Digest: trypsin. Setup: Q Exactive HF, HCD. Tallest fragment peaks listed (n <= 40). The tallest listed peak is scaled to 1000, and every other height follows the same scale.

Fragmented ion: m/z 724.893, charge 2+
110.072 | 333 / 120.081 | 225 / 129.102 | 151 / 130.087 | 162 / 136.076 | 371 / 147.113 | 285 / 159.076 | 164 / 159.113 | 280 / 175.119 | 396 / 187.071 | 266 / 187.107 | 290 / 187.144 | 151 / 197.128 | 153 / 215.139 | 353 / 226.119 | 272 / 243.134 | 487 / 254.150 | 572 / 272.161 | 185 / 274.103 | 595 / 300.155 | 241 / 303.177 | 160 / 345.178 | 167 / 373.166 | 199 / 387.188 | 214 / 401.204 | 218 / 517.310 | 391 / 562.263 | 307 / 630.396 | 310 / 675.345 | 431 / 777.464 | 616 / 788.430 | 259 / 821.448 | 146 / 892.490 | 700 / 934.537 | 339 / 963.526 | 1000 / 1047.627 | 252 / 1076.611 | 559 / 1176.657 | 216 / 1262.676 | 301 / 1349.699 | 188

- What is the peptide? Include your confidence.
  {"VSGELADFLTIQR": 0.99}

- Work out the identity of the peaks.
  y1+ 175.119, y2+ 303.177, y4+ 517.310, y5+ 630.396, y6+ 777.464, y7+ 892.490, y8+ 963.526, y9+ 1076.611, y11+ 1262.676, y12+ 1349.699, b2+ 187.107, b3-H2O+ 226.119, a2+ 159.113, int. GE-CO 159.076, int. GE 187.071, int. LT-CO 187.144, int. LT-H2O 197.128, int. LT 215.139, int. EL 243.134, int. SGE 274.103, int. GEL 300.155, int. SGEL 387.188, F immonium 120.081

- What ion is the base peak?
  The identity of the m/z 963.526 peak is y8+: the last 8 residues (ADFLTIQR), charge 1+.

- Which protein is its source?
  Lipid scramblase CLPTM1L (CELE_T13H5.8, Q95QB1, Caenorhabditis elegans), residues 195 to 207.

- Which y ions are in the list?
  y1, y2, y4, y5, y6, y7, y8, y9, y11 and y12.